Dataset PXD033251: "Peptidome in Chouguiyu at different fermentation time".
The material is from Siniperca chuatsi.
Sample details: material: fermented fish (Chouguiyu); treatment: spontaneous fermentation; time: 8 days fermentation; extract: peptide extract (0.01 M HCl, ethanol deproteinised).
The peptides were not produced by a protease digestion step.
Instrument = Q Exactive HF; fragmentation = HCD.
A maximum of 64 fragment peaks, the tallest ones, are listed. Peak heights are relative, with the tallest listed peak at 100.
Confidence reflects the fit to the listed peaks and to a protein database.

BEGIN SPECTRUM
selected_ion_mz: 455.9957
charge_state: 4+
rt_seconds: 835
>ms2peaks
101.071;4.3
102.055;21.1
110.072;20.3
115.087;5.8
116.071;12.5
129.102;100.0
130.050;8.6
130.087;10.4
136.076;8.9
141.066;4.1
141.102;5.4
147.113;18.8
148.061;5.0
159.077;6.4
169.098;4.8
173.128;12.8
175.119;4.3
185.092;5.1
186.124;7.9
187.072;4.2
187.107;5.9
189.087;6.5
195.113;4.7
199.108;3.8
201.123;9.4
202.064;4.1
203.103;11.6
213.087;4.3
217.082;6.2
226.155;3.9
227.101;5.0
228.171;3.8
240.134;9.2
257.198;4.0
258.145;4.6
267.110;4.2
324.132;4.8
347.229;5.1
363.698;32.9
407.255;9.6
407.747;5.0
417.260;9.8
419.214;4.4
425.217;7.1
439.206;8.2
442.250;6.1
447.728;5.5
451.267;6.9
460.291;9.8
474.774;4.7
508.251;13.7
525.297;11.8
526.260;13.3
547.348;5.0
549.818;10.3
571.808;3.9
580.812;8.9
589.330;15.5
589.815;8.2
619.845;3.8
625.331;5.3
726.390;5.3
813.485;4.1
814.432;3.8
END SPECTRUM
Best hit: EGGKATVETDTGKTVTVK (90%)
Calculated mass: 1819.9527 Da | Error: +0.5 ppm | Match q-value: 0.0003 | Observed mass: 1819.954 Da | Order not fixed by the main ion series: E1-G2, G3-V7, T11-K13, T14-V15, T16-V17
Interpreted peaks: 102.055 -> a1; 129.102 -> y1-H2O; 130.087 -> y1-NH3; 147.113 -> y1; 159.077 -> a2; 187.072 -> b2; 228.171 -> y2-H2O; 347.229 -> y3; 417.260 -> y8++; 425.217 -> b5-H2O; 474.774 -> y9++; 525.297 -> y10++; 526.260 -> b6-H2O; 547.348 -> y5; 580.812 -> y11-H2O++; 589.815 -> y11++; 625.331 -> b7-H2O